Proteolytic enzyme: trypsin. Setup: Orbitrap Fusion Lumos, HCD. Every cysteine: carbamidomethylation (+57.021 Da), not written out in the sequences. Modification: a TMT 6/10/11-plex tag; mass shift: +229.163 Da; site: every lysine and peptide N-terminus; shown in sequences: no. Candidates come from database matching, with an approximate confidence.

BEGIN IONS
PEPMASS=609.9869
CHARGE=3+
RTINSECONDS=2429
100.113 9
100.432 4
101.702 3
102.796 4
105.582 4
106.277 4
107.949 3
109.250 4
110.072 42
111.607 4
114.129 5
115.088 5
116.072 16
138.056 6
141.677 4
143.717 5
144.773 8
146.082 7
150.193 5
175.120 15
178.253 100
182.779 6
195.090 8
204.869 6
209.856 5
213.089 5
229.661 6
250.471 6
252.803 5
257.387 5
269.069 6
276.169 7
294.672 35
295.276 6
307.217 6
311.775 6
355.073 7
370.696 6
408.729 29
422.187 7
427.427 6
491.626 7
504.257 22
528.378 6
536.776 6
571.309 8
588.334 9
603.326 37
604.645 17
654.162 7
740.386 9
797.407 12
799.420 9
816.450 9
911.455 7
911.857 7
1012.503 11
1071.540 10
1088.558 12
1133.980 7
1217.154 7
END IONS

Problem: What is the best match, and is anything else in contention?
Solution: {"RSDIDTNGHVNNTR": "99%"}

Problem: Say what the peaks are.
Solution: {"110.072": "immonium H", "603.326": "y5", "294.672": "b3²⁺", "408.729": "b5²⁺", "504.257": "y4", "175.120": "y1", "1088.558": "b8", "797.407": "y7", "1012.503": "y9", "1071.540": "b8-NH3", "740.386": "y6", "588.334": "b3", "799.420": "b5-NH3", "816.450": "b5", "571.309": "b3-NH3", "195.090": "int(GH)", "911.455": "y8", "276.169": "y2", "370.696": "y6²⁺"}

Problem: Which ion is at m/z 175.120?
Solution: m/z 175.120 is identified as y1, representing the last residue (R), charge 1+.

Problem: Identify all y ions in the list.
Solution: y1, y2, y4, y5, y6, y7, y8 and y9.